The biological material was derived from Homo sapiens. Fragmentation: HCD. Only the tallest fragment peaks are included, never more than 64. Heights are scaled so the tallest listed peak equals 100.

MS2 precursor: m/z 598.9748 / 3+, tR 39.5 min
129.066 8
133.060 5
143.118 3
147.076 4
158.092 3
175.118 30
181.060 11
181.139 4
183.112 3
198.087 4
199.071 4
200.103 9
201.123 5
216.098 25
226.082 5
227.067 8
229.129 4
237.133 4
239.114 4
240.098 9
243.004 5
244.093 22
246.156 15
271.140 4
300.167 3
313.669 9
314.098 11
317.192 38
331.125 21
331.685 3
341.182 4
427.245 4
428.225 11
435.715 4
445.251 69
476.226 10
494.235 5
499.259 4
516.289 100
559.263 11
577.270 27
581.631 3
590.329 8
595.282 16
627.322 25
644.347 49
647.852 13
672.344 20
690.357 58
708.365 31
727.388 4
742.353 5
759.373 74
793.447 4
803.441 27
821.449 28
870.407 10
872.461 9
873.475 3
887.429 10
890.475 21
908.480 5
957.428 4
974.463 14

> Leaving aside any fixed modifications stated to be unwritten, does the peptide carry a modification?
No modification to report.

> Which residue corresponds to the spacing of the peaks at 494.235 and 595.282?
It works out to 101.047, which fits threonine (T) (residue mass 101.048).

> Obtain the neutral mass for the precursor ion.
It is 1793.903 Da, since (m/z − 1.00728) × 3 gives that value.

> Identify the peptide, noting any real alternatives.
* EQVHTLLSQDQAQAAR (confidence 99%)

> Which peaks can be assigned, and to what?
516.289 y5, 759.373 y7, 445.251 y4, 690.357 b6-H2O, 644.347 y6, 317.192 y3, 708.365 b6, 175.118 y1, 821.449 b7, 577.270 b5-H2O, 803.441 b7-H2O, 216.098 internal SQ, 627.322 y6-NH3, 244.093 internal QD, 890.475 b8-H2O, 331.125 internal SQD, 595.282 b5, 246.156 y2, 974.463 y9, 428.225 y4-NH3, 476.226 b4-H2O, 870.407 y8-NH3, 887.429 y8, 200.103 internal QA, 240.098 b2-H2O, 742.353 y7-NH3, 494.235 b4, 201.123 internal LS, 908.480 b8, 957.428 y9-NH3, 239.114 internal HT, 237.133 internal VH, 229.129 y2-NH3, 271.140 internal AQA, 499.259 y5-NH3, 198.087 internal SQ-H2O, 300.167 y3-NH3, 158.092 y1-NH3, 183.112 internal LS-H2O

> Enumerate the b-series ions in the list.
b4, b5, b6, b7 and b8.

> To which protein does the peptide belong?
Cytoskeleton-associated protein 4 (CKAP4, Q07065), residues 508 to 523.

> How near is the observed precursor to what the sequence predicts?
The calculated value is m/z 598.9746, and the resulting error is +0.3 ppm.